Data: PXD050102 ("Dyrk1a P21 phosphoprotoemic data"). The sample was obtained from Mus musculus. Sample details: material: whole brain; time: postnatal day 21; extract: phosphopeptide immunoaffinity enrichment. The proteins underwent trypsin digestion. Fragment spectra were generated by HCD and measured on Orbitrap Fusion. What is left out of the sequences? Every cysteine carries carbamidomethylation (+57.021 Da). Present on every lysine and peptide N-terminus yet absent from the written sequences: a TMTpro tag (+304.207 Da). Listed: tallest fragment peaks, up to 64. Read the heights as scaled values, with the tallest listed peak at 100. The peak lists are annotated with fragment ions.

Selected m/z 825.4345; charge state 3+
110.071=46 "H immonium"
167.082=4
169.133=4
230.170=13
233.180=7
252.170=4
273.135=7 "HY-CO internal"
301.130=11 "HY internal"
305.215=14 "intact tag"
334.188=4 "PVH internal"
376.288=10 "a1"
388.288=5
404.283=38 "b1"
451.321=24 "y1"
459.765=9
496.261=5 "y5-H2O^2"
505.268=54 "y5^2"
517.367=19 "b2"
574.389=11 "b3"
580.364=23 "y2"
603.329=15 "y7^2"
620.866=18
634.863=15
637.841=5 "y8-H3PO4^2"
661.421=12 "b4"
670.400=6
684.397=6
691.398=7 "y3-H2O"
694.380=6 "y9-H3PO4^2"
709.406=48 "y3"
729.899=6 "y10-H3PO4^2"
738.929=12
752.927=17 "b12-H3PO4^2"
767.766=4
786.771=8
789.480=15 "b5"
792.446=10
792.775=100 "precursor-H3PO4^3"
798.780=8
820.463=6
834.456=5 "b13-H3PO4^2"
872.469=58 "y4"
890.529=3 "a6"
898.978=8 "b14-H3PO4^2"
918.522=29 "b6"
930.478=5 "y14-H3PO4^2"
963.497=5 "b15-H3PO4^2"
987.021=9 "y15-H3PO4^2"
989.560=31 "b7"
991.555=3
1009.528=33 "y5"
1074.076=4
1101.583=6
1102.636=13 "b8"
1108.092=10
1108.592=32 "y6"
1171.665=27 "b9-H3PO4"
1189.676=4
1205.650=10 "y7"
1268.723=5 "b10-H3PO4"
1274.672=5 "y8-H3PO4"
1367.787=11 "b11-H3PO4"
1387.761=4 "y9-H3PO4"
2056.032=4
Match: VLGSQEALS(ph)PVHYEEK - 99%
Modifications: phosphorylation on S9
Chemical formula: C95[13C]14H175N22[15N]4O36P
Calculated mass: 2473.2751 Da
Matched intensity: 82%
Bonds covered: 15 of 15
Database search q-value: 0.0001
Protein: Amine oxidase [flavin-containing] A (Maoa, Q64133)
Observed mass: 2473.282 Da
Order not shown by the fragments: none